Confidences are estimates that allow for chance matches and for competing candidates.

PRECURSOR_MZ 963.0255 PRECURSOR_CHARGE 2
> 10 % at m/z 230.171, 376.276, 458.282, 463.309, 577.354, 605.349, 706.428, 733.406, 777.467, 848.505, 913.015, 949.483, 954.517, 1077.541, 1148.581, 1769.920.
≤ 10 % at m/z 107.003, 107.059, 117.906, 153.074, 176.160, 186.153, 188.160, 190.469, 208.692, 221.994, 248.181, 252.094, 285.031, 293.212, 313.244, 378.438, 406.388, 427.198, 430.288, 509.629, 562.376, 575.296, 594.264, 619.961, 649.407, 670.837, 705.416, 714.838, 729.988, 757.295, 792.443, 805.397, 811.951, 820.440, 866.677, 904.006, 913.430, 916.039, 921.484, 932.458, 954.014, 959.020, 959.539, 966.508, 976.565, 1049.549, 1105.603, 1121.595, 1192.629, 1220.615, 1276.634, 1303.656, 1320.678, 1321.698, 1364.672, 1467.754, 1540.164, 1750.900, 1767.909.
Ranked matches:
  (tmt)-K(succ)FQSEQAAGSVSK(tmt) (prob. 90%)
Mods: a TMT 6/10/11-plex tag on the N-terminus, succinylation on K1 and a TMT 6/10/11-plex tag on K13
Share of listed intensity explained: 73%
Bond coverage: 12 of 12
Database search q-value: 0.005
From protein: Mitochondrial fission 1 protein (Fis1, Q9CQ92)
Protein positions: 20-32
Protein's organism: Mus musculus
Measured neutral mass: 1924.036 Da
Residues whose order the peaks leave open: none
Identified fragments:
  230.171 whole tag
  376.276 y1
  430.288 a1
  458.282 b1
  463.309 y2
  562.376 y3
  577.354 a2
  605.349 b2
  649.407 y4
  705.416 a3
  706.428 y5
  733.406 b3
  777.467 y6
  792.443 a4
  820.440 b4
  848.505 y7
  921.484 a5
  932.458 b5-NH3
  949.483 b5
  954.014 precursor-H2O²⁺
  954.517 precursor-NH3²⁺
  959.539 y8-NH3
  976.565 y8
  1049.549 a6
  1077.541 b6
  1105.603 y9
  1148.581 b7
  1192.629 y10
  1276.634 b9
  1303.656 y11-NH3
  1467.754 y12

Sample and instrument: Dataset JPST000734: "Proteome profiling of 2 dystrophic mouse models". The biological material was derived from Mus musculus. Sample conditions: strain: C57BL/6 background; material: tibialis anterior muscle; health: mixed: healthy and Duchenne muscular dystrophy models; time: 16 weeks of age; multiplexed genotypes: wild type, mdx, mdx52 (3 mice each); fraction: IEF fraction 50. Protease for the digest: trypsin. Mass spectrometer: Q Exactive. Fragmentation method: HCD.